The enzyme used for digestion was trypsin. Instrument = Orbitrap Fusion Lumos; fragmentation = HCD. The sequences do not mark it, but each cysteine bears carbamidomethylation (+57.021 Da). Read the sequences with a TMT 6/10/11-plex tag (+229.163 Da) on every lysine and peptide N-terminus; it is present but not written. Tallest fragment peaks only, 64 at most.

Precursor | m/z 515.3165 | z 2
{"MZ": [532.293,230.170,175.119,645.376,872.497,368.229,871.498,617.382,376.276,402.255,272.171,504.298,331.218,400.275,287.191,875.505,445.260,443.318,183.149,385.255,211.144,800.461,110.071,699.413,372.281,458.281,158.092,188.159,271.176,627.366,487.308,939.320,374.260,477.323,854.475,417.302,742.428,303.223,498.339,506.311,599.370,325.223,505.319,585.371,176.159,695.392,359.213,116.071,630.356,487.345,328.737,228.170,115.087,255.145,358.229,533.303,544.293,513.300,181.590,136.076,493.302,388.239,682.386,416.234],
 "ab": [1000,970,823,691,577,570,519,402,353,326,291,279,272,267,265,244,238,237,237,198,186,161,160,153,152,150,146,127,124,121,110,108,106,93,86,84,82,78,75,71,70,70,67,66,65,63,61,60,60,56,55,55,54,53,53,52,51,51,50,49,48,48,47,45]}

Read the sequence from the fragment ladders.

Neutral precursor mass: 1028.618 Da, from m/z 515.3165 at charge 2+.

Series: y; read from: C-terminus; start: water plus a proton (19.018):
y1 175.119: +156.101 = R
y3 385.255: +210.136 = possibly L/I + P
y4 498.339: +113.084 = L/I
y5 585.371: +87.032 = S
y6 699.413: +114.042 = N
MH+ - last y ion: 330.21 = T with the terminal +229.16

Starting from a proton (1.007), the b series reads from the N-terminus:
b1 331.218: +330.211 = T with the terminal +229.16
b2 445.260: +114.042 = N
b3 532.293: +87.033 = S
b4 645.376: +113.083 = L/I
b5 742.428: +97.052 = P
From the last b ion to the whole peptide (MH+, less water): 269.19 = possibly L/I + R

b 742.428 plus y 175.119 differs from the neutral mass plus two protons by 113.09 = L/I

The matching sequence is TNSLPLR, which has a calculated mass of 1028.618 Da. The ladders do not distinguish L from I.

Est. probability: 85%
Competing matches: TNSLPIR - 10%
Identified fragments (first sequence): y(1)+ (175.119); y(3)+ (385.255); y(4)+ (498.339); y(5)+ (585.371); y(6)+ (699.413); b(1)+ (331.218); b(2)+ (445.260); b(3)+ (532.293); b(4)+ (645.376); b(5)+ (742.428); y(1)-NH3+ (158.092); y(2)-NH3+ (271.176); y(3)-NH3+ (368.229); y(6)-NH3+ (682.386); b(4)-H2O+ (627.366); a(1)+ (303.223); a(3)+ (504.298); a(4)+ (617.382); parent-H2O++ (506.311); LP-CO internal (183.149); LP internal (211.144); whole tag (230.170)